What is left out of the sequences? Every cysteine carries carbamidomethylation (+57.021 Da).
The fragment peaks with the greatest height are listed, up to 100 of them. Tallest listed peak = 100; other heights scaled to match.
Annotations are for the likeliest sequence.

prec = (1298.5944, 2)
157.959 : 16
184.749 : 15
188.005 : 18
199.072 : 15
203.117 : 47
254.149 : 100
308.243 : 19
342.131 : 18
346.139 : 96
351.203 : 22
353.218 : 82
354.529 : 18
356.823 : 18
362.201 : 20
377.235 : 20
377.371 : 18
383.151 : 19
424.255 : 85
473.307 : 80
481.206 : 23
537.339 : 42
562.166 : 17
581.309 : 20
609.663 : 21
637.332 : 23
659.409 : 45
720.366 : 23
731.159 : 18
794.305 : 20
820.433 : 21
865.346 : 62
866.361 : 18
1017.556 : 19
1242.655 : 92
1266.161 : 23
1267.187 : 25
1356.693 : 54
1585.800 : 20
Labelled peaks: 203.117: a2 | 342.131: int(PED) | 346.139: b3 | 473.307: y4 | 659.409: y6 | 794.305: b7 | 865.346: b8 | 1242.655: y11 | 1356.693: y12
Shortlist:
- [Delta:H(2)C(2)]-GFDYGNNAM[Oxidation]DINPEDIESVNVLK (40%)
Measured neutral mass: 2595.174 Da

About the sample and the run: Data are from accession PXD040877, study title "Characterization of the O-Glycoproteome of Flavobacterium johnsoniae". Organism of origin: Flavobacterium johnsoniae UW101. Recorded for this sample: strain: UW101; extract: SDS-PAGE gel bands, trypsin digest. The digest was prepared with trypsin. Source instrument: Orbitrap Fusion Lumos.